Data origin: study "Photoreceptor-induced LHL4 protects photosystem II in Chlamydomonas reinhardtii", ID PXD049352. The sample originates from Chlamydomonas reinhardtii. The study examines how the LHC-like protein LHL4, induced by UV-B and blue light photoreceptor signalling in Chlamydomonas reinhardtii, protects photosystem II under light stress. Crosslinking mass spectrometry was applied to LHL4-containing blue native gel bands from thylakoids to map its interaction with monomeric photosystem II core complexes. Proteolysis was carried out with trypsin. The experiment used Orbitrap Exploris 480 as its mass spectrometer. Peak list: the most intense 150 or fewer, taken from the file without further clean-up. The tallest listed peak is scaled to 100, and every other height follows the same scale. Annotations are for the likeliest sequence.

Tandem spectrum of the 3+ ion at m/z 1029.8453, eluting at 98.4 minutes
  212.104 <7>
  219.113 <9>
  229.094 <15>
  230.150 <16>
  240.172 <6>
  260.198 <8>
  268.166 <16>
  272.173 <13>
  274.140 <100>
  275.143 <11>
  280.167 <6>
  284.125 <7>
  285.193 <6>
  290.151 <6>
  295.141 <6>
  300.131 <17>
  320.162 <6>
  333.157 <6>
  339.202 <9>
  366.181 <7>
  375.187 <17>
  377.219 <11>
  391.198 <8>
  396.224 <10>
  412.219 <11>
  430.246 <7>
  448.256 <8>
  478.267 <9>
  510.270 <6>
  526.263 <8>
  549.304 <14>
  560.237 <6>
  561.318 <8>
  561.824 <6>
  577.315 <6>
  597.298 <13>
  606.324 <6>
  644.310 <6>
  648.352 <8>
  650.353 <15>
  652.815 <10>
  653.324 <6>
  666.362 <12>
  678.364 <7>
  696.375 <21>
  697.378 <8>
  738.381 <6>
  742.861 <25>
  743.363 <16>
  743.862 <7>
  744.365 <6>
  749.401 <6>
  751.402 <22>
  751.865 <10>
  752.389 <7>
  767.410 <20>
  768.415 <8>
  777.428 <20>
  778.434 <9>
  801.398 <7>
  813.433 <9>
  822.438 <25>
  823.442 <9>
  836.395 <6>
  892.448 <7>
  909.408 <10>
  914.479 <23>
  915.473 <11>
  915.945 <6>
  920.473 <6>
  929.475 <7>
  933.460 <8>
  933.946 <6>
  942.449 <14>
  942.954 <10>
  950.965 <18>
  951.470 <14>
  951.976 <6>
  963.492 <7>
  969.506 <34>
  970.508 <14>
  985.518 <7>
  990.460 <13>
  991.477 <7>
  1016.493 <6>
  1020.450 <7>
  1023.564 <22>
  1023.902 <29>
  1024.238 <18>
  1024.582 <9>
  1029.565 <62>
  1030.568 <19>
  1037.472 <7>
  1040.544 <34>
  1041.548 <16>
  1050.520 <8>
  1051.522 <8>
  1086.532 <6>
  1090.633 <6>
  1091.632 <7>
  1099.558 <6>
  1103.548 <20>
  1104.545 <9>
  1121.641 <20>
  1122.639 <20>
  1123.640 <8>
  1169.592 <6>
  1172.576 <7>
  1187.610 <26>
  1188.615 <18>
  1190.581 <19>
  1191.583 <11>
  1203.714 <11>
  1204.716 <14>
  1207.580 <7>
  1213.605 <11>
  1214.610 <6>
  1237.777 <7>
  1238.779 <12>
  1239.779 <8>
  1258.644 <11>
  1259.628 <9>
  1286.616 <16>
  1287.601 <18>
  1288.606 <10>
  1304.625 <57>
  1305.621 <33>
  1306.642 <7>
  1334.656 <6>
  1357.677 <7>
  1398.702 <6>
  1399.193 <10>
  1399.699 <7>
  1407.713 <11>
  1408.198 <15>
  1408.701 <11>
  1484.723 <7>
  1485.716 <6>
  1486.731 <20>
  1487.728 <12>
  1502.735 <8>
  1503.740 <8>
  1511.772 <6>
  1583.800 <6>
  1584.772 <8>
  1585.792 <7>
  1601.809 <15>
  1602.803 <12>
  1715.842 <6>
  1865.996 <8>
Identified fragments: 212.104 (int(NP)), 219.113 (int(AF)), 229.094 (int(NN)), 230.150 (int(TK)), 240.172 (a3), 268.166 (b3), 274.140 (y3), 275.143 (y3 iso1), 290.151 (int(AFA)), 300.131 (int(NNA)), 320.162 (int(FAT)), 333.157 (int(NAF)), 339.202 (int(PIQ)), 366.181 (int(FAF)), 375.187 (y4), 377.219 (int(TKF)), 391.198 (int(AFAT)), 396.224 (b4), 412.219 (int(LSNP)), 448.256 (int(FATK)), 478.267 (int(TKFT)), 510.270 (b5), 526.263 (int(PTVNN)), 597.298 (int(PTVNNA)), 606.324 (b6-NH3), 644.310 (b12-NH3 2+), 650.353 (y6), 652.815 (b12 2+), 738.381 (b7), 742.861 (b14-H2O 2+), 743.363 (b14-H2O 2+ iso1), 743.862 (b14-H2O 2+ iso2), 744.365 (b14-H2O 2+ iso3), 751.402 (y7), 751.865 (b14 2+), 801.398 (b15 2+), 822.438 (y8), 823.442 (y8 iso1), 892.448 (y17 2+), 942.449 (b18-NH3 2+), 942.954 (b18-NH3 2+ iso1), 950.965 (b18 2+), 951.470 (b18 2+ iso1), 951.976 (b18 2+ iso2), 969.506 (y9), 970.508 (y9 iso1), 990.460 (b9), 1040.544 (y10), 1041.548 (y10 iso1), 1086.532 (b10-NH3), 1103.548 (b10), 1104.545 (b10 iso1), 1169.592 (y11-H2O), 1172.576 (b11-H2O), 1187.610 (y11), 1188.615 (y11 iso1), 1190.581 (b11), 1191.583 (b11 iso1), 1258.644 (y12), 1286.616 (b12-H2O), 1287.601 (b12-NH3), 1288.606 (b12-NH3 iso1), 1304.625 (b12), 1305.621 (b12 iso1), 1398.702 (b26-H2O 2+), 1399.193 (b26-H2O 2+ iso1), 1399.699 (b26-H2O 2+ iso2), 1407.713 (b26 2+), 1484.723 (b14-H2O), 1485.716 (b14-H2O iso1), 1486.731 (y14), 1487.728 (y14 iso1), 1502.735 (b14), 1503.740 (b14 iso1), 1583.800 (b15-H2O), 1584.772 (b15-NH3), 1601.809 (b15), 1602.803 (b15 iso1), 1715.842 (b16)
Match: GPIQNLDDHLSNPTVNNAFAFATKFTPSA
Probability: 0.99
Modifications: none; Molecular formula: C138H207N37O44; Precursor mass error: +1.4 ppm; Share of listed intensity explained: 59%; Bonds covered: 20 of 28; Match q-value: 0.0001; Precursor neutral mass: 3086.514 Da; Order not shown by the fragments: G1-I3, L6-D7, D8-H9, P13-T14, K24-F25, P27-A29